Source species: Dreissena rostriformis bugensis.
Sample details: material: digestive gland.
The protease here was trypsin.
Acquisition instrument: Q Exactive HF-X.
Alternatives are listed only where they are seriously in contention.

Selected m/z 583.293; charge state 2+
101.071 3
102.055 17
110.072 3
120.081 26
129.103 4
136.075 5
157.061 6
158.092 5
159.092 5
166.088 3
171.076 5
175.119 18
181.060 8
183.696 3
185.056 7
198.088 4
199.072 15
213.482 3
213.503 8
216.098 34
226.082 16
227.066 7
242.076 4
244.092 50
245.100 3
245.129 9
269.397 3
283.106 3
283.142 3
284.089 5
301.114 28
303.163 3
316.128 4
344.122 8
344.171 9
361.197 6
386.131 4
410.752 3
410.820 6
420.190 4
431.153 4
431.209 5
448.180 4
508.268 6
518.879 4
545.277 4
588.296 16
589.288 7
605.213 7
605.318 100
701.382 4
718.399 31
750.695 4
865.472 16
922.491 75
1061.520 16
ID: NEGFLPFWR
Estimated probability: 99%
Molecular formula: C57H76N14O13; Intensity explained: 77%; Bond coverage: 7 of 8; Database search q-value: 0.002; From protein: ADP/ATP translocase (DPMN_023716, A0A9D4RBM8); Neutral mass: 1164.571 Da; Specificity: one end was not made by the enzyme
Fragment annotation:
605.318	y4
922.491	y7
244.092	b2
216.098	a2
718.399	y5
301.114	b3
120.081	immonium F
175.119	y1
102.055	immonium E
226.082	b2-H2O
588.296	y4-NH3
865.472	y6
245.129	internal PF
344.171	y2-NH3
227.066	b2-NH3
508.268	y3
361.197	y2
284.089	b3-NH3
159.092	immonium W
431.209	internal PFW
158.092	y1-NH3
448.180	b4
701.382	y5-NH3
420.190	a4
431.153	b4-NH3
283.106	b3-H2O
303.163	y4 2+